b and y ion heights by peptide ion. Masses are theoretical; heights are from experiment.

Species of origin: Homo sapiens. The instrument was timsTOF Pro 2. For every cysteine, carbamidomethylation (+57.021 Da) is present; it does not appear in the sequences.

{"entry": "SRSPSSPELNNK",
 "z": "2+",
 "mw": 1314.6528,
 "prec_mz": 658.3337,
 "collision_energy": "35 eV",
 "mz": [375.199, 602.289, 828.385, 941.469, 1055.512, 1169.555],
 "intensity": [1.000, 0.344, 0.836, 0.590, 0.935, 1.000],
 "ann": ["y3", "b6", "b8", "b9", "b10", "b11"]}

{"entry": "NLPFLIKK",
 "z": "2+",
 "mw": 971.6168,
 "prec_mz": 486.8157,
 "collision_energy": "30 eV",
 "mz": [228.134, 388.292, 501.376, 648.444, 698.424, 745.497, 826.519, 858.581],
 "intensity": [0.329, 0.628, 0.252, 0.436, 0.209, 1.000, 0.192, 0.077],
 "ann": ["b2", "y3", "y4", "y5", "b6", "y6", "b7", "y7"]}

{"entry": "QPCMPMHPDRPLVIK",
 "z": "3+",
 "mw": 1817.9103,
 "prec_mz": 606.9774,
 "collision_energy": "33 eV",
 "mz": [359.265, 469.295, 537.825, 569.402, 603.345, 651.871, 717.391, 725.503, 780.368, 797.407, 836.910, 840.530, 937.583, 1074.642, 1302.735],
 "intensity": [0.818, 0.423, 1.000, 0.218, 0.427, 0.379, 0.347, 0.242, 0.238, 0.419, 0.242, 0.266, 0.343, 0.181, 0.306],
 "ann": ["y3", "y8 2+", "y9 2+", "y5", "y10 2+", "y11 2+", "y12 2+", "y6", "b13 2+", "y13 2+", "b14 2+", "y7", "y8", "y9", "y11"]}

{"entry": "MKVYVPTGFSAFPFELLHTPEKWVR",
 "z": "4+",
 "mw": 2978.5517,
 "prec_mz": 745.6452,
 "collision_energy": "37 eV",
 "mz": [359.206, 512.270, 522.274, 555.786, 588.362, 591.305, 621.343, 704.391, 777.925, 814.457, 819.443, 826.451, 876.465, 899.986, 915.505, 1023.533, 1052.564, 1110.565, 1131.589, 1181.602, 1278.732],
 "intensity": [0.298, 0.425, 0.547, 0.453, 0.370, 0.050, 0.321, 0.392, 0.365, 0.061, 0.204, 1.000, 0.304, 0.326, 0.166, 0.348, 0.315, 0.425, 0.122, 0.597, 0.110],
 "ann": ["y5 2+", "b9 2+", "b4", "b10 2+", "y4", "b11 2+", "b5", "y11 2+", "y12 2+", "y6", "b7", "y13 2+", "b8", "y14 2+", "y7", "b9", "y8", "b10", "y19 2+", "b11", "y10"]}

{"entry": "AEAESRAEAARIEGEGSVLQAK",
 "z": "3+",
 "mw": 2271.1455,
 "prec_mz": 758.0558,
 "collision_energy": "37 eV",
 "mz": [218.150, 558.361, 692.844, 785.876, 814.387, 831.457, 844.380, 857.903, 888.479, 907.437, 963.979, 1017.521, 1028.009, 1063.527],
 "intensity": [0.684, 0.663, 0.929, 0.633, 0.592, 0.602, 0.459, 0.796, 0.653, 0.827, 0.837, 0.184, 1.000, 0.551],
 "ann": ["y2", "y5", "b13 2+", "b15 2+", "b16 2+", "y8", "b8", "b17 2+", "y9", "b18 2+", "b19 2+", "y10", "b20 2+", "b21 2+"]}

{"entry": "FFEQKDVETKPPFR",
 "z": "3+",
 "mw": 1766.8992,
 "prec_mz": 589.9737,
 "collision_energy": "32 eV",
 "mz": [373.221, 398.187, 419.240, 424.187, 516.293, 552.245, 608.838, 644.388, 672.867, 737.388, 745.436, 795.367, 810.923, 874.478, 894.436, 973.547, 1023.478, 1088.573, 1124.526, 1252.621],
 "intensity": [0.795, 0.788, 0.472, 0.354, 0.567, 0.740, 0.725, 0.181, 0.173, 0.890, 0.339, 0.370, 0.307, 0.488, 0.465, 0.307, 1.000, 0.283, 0.409, 0.488],
 "ann": ["y6 2+", "b6 2+", "y3", "b3", "y4", "b4", "y10 2+", "y5", "y11 2+", "y12 2+", "y6", "b6", "y13 2+", "y7", "b7", "y8", "b8", "y9", "b9", "b10"]}

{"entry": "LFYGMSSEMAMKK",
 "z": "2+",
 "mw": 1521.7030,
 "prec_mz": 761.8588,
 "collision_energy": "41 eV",
 "mz": [261.160, 275.208, 406.248, 424.223, 477.285, 481.245, 608.326, 612.285, 737.368, 824.400, 911.432, 1042.473, 1099.495, 1117.469, 1262.558],
 "intensity": [0.446, 0.961, 0.539, 0.446, 0.185, 0.415, 0.654, 0.292, 0.408, 0.285, 1.000, 0.377, 0.738, 0.161, 0.400],
 "ann": ["b2", "y2", "y3", "b3", "y4", "b4", "y5", "b5", "y6", "y7", "y8", "y9", "y10", "b10", "y11"]}

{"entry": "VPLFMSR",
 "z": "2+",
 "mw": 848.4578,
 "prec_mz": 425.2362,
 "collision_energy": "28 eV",
 "mz": [262.151, 393.191, 540.260, 653.344, 750.397],
 "intensity": [0.280, 0.914, 1.000, 0.914, 0.807],
 "ann": ["y2", "y3", "y4", "y5", "y6"]}

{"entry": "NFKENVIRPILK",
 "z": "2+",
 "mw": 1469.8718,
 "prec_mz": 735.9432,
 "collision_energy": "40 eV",
 "mz": [390.214, 470.334, 519.256, 626.435, 732.367, 739.519, 838.587, 845.452, 952.630, 1001.553, 1081.673, 1209.768, 1211.690],
 "intensity": [0.618, 0.536, 0.691, 0.527, 0.827, 0.682, 0.336, 0.573, 1.000, 0.746, 0.518, 0.709, 0.582],
 "ann": ["b3", "y4", "b4", "y5", "b6", "y6", "y7", "b7", "y8", "b8", "y9", "y10", "b10"]}

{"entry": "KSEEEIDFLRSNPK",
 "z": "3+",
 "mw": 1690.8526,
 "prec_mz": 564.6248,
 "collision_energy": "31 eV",
 "mz": [244.166, 358.208, 431.251, 474.219, 545.306, 601.342, 603.262, 609.828, 624.317, 667.833, 674.349, 716.346, 724.854, 738.870, 773.381, 782.386, 831.373, 861.494, 976.521, 1089.605, 1218.648, 1347.690],
 "intensity": [0.503, 0.309, 0.442, 0.424, 0.521, 0.400, 0.479, 0.576, 0.570, 0.509, 0.545, 0.588, 1.000, 0.485, 0.576, 0.939, 0.382, 0.400, 0.279, 0.218, 0.151, 0.291],
 "ann": ["y2", "y3", "y7 2+", "b4", "y9 2+", "y5", "b5", "y10 2+", "b10 2+", "b11 2+", "y11 2+", "b6", "b12 2+", "y12 2+", "b13 2+", "y13 2+", "b7", "y7", "y8", "y9", "y10", "y11"]}

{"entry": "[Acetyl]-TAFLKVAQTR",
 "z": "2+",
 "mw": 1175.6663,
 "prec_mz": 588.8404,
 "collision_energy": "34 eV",
 "mz": [362.171, 475.255, 475.262, 702.426, 815.510, 901.514, 962.578],
 "intensity": [0.857, 0.376, 0.534, 0.707, 0.466, 0.068, 1.000],
 "ann": ["b3", "b4", "y4", "y6", "y7", "b8", "y8"]}

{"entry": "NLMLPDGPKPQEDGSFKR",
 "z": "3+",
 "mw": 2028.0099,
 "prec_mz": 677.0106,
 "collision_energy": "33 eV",
 "mz": [297.672, 359.175, 450.282, 472.259, 644.836, 673.347, 709.363, 730.860, 779.386, 835.928, 838.413, 901.449, 957.991],
 "intensity": [0.919, 0.298, 0.298, 0.379, 0.266, 0.383, 0.044, 0.476, 1.000, 0.282, 0.165, 0.302, 0.460],
 "ann": ["y5 2+", "b3", "y3", "b4", "y11 2+", "y12 2+", "y6", "y13 2+", "y14 2+", "y15 2+", "b8", "y16 2+", "y17 2+"]}

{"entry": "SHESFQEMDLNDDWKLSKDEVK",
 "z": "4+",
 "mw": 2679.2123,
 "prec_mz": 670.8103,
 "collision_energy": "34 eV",
 "mz": [246.181, 354.141, 358.654, 423.175, 441.173, 473.782, 490.251, 546.209, 566.822, 588.241, 618.346, 624.335, 681.849, 705.378, 716.300, 717.286, 738.870, 795.412, 818.462, 845.342, 852.926, 918.446, 946.557, 976.383, 982.967, 1091.410, 1132.636, 1362.690, 1476.733],
 "intensity": [0.708, 0.330, 0.670, 0.521, 0.660, 0.298, 0.612, 0.261, 0.511, 0.766, 0.319, 0.532, 0.601, 0.495, 0.463, 0.319, 0.835, 0.941, 0.644, 0.713, 1.000, 0.564, 0.404, 0.309, 0.473, 0.447, 0.356, 0.192, 0.277],
 "ann": ["y2", "b3", "b6 2+", "b7 2+", "b4", "y8 2+", "y4", "b9 2+", "y9 2+", "b5", "y5", "y10 2+", "y11 2+", "y6", "b6", "b12 2+", "y12 2+", "y13 2+", "y7", "b7", "y14 2+", "y15 2+", "y8", "b8", "y16 2+", "b9", "y9", "y11", "y12"]}